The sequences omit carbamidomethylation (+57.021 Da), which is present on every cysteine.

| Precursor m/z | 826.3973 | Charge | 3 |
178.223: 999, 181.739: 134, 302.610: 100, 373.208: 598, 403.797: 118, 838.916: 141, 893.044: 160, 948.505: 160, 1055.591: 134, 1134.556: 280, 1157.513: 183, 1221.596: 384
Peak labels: 373.208 [y3 +PEK] | 948.505 [y8] | 1134.556 [y10 +GE] | 1221.596 [y11 +S] | 1157.513 [b10]
Plausible peptides:
  GGK[GG]FHMVDGNVSGEFTDLVPEK (0.60)
  another sequence or form (0.40)

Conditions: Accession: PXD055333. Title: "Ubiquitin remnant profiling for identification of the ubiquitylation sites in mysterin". organism=Homo sapiens. Sample conditions: strain: HEK293T; material: cells; genotype: mysterin RING finger mutant (H4014N) overexpression; extract: K-ε-GG ubiquitin remnant peptide enrichment. For digestion, trypsin was used. The instrument was Orbitrap Fusion Lumos, and the fragmentation method was HCD.